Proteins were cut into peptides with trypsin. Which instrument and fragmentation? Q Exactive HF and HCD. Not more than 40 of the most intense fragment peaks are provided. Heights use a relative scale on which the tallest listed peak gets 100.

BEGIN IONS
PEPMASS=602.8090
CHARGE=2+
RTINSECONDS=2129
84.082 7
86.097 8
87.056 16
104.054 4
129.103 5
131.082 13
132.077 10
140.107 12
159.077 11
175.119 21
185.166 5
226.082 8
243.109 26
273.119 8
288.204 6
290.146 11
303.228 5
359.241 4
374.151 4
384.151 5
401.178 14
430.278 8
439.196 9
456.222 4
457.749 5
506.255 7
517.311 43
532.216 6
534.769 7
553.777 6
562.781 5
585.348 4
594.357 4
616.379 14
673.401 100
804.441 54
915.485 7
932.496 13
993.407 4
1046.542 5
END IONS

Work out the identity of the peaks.
y1 at 175.119; y2 at 359.241; y3 at 430.278; y4 at 517.311; y5 at 616.379; y6 at 673.401; y7 at 804.441; y8 at 932.496; y9 at 1046.542; b2 at 159.077; b3 at 273.119; b4 at 401.178; b5 at 532.216; y8-H2O 2+ at 457.749; b4-NH3 at 384.151; a2 at 131.082; int. NQ at 243.109; int. NQM at 374.151; imm. N at 87.056; imm. M at 104.054

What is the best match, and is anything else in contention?
SANQMGVSAK[+56.0262]R
Certainty: good, 90%
Not ruled out: none

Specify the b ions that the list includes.
b2, b3, b4 and b5.

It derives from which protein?
Mediator of RNA polymerase II transcription subunit 27 (MED27, Q6P2C8), residues 136 to 146.